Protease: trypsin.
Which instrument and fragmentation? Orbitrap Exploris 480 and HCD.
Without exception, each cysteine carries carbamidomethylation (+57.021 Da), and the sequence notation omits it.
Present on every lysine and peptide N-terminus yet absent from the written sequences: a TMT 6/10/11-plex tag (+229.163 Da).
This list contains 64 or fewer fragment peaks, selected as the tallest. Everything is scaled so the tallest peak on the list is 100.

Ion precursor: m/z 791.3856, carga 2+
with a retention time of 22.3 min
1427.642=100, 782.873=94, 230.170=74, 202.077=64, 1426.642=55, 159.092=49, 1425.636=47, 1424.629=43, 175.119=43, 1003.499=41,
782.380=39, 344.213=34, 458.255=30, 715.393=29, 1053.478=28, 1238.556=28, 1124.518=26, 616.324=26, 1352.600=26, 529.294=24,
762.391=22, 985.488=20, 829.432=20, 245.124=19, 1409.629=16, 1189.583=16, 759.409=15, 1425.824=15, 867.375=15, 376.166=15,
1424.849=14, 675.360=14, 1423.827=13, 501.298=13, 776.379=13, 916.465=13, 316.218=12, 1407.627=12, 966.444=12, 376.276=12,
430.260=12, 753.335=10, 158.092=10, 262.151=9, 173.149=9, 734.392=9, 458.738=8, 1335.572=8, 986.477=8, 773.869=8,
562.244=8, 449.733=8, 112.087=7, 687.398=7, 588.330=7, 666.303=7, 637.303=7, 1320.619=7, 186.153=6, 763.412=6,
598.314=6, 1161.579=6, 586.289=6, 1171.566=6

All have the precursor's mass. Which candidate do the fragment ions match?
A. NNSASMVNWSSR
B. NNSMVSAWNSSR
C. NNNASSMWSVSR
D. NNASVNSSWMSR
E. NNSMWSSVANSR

The answer is NNASVNSSWMSR, option D.

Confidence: 99%
Peak assignments: [(782.87, "prec-NH3++"), (230.17, "tag ion"), (159.09, "W immonium"), (175.12, "y1+"), (1003.50, "b8+"), (782.38, "prec-H2O++"), (344.21, "b1+"), (458.26, "b2+"), (715.39, "b5+"), (1053.48, "y9+"), (1238.56, "y11+"), (1124.52, "y10+"), (616.32, "b4+"), (529.29, "b3+"), (985.49, "b8-H2O+"), (829.43, "b6+"), (245.12, "y2-NH3+"), (1189.58, "b9+"), (867.38, "y7+"), (376.17, "y3-NH3+"), (501.30, "a3+"), (916.47, "b7+"), (316.22, "a1+"), (966.44, "y8+"), (430.26, "a2+"), (753.34, "y6+"), (158.09, "y1-NH3+"), (262.15, "y2+"), (986.48, "b8-NH3+"), (562.24, "y4-NH3+"), (112.09, "R-NH3 immonium"), (687.40, "a5+"), (588.33, "a4+"), (666.30, "y5+"), (1320.62, "b10+"), (598.31, "b4-H2O+"), (1161.58, "a9+"), (1171.57, "b9-H2O+")]